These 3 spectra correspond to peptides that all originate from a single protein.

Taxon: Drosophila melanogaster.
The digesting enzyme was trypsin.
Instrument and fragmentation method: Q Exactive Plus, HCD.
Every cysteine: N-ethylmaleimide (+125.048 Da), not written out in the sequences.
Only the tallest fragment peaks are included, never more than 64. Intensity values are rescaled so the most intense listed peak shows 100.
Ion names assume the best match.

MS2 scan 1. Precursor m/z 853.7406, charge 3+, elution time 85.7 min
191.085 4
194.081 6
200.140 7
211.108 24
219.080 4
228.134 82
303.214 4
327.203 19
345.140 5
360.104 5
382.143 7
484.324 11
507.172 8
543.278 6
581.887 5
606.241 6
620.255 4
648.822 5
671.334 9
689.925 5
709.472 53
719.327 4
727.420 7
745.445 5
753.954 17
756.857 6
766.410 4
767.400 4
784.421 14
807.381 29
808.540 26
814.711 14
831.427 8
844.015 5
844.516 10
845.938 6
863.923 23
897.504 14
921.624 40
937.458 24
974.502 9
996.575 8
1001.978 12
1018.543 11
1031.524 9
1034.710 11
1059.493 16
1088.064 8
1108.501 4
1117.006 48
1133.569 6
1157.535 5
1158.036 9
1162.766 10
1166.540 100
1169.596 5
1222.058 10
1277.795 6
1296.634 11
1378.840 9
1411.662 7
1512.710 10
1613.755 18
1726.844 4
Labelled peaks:
- y(2), 303.214
- y(6), 727.420
- y(8), 1018.543
- y(9), 1133.569
- y(10), 1296.634
- y(10)(2+), 648.822
- y(11), 1411.662
- y(12), 1512.710
- y(12)(2+), 756.857
- y(13), 1613.755
- y(13)(2+), 807.381
- y(14), 1726.844
- y(14)(2+), 863.923
- y(15)(2+), 937.458
- y(16)(2+), 1001.978
- y(17)(2+), 1059.493
- y(18)(2+), 1117.006
- y(19)(2+), 1166.540
- b(2), 228.134
- b(3), 327.203
- y(18)-NH3(2+), 1108.501
- y(19)-H2O(2+), 1157.535
- y(19)-NH3(2+), 1158.036
- y(20)-NH3(2+), 1222.058
- b(2)-NH3, 211.108
- a(2), 200.140
- internal DDE, 360.104
- internal DDEF, 507.172
Candidates:
* VQVDDEFITTDYDYQTSHVKR 99%

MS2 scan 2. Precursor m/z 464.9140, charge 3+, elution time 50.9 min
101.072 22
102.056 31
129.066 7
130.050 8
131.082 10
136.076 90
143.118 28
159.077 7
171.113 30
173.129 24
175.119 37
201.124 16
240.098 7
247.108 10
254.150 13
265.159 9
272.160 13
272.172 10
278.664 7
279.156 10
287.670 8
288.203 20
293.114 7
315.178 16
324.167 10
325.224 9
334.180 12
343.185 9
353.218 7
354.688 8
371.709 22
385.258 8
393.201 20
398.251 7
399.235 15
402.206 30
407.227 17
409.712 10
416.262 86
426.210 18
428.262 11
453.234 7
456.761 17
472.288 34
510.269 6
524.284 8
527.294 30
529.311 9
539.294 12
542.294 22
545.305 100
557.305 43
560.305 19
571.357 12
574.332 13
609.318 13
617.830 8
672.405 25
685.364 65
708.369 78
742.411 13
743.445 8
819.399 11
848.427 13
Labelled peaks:
- y(1), 175.119
- y(2), 288.203
- y(3), 416.262
- y(4), 545.305
- y(5), 708.369
- y(5)(2+), 354.688
- y(9)(2+), 617.830
- b(2), 159.077
- b(3), 315.178
- b(4), 428.262
- b(5), 557.305
- b(5)(2+), 279.156
- b(6), 685.364
- b(6)(2+), 343.185
- b(7), 848.427
- y(3)-H2O, 398.251
- y(3)-NH3, 399.235
- y(4)-H2O, 527.294
- y(6)-NH3, 819.399
- y(6)-H2O(2+), 409.712
- y(9)-NH3(2+), 609.318
- b(5)-H2O, 539.294
- b(6)-H2O(2+), 334.180
- a(2), 131.082
- a(5), 529.311
- internal YE, 293.114
- imm(Q), 101.072
- imm(E), 102.056
- imm(Y), 136.076
Candidates:
* GTRLEQYEQIR 99%

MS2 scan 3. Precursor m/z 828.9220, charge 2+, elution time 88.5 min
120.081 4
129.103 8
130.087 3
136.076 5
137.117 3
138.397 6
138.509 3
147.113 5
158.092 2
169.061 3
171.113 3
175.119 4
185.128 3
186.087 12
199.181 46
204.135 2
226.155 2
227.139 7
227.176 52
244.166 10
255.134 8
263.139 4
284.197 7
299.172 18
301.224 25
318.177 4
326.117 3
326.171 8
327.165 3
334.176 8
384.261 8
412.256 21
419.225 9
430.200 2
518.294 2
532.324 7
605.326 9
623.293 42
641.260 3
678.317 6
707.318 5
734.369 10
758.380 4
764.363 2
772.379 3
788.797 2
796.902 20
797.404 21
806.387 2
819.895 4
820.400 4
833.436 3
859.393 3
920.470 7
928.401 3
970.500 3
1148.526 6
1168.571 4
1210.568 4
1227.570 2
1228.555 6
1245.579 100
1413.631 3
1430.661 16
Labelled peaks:
- y(1), 147.113
- y(2), 204.135
- y(3), 318.177
- y(4), 419.225
- y(5), 518.294
- y(6), 605.326
- y(7), 734.369
- y(8), 833.436
- y(9), 920.470
- y(10), 1148.526
- y(11), 1245.579
- y(11)(2+), 623.293
- y(13), 1430.661
- y(14)(2+), 772.379
- b(2), 227.176
- b(3), 284.197
- b(4), 412.256
- y(1)-H2O, 129.103
- y(1)-NH3, 130.087
- y(11)-H2O, 1227.570
- y(11)-NH3, 1228.555
- y(12)-H2O(2+), 678.317
- y(13)-NH3, 1413.631
- y(13)-NH3(2+), 707.318
- b(7)-H2O, 806.387
- a(2), 199.181
- a(4), 384.261
- precursor-NH3(2+), 820.400
- internal GQ-CO, 158.092
- internal LG, 171.113
- internal GQ, 186.087
- internal LGQ, 299.172
- internal PC, 326.117
- internal PCSVE, 641.260
Candidates:
* ILGQPCSVESVTNGK 99%

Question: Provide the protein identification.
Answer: Inositol-3-phosphate synthase (Inos, O97477).

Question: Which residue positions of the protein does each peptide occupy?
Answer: VQVDDEFITTDYDYQTSHVKR (16-36), GTRLEQYEQIR (201-211), ILGQPCSVESVTNGK (530-544).

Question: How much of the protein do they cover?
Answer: Covered residues: 47/565 (8%).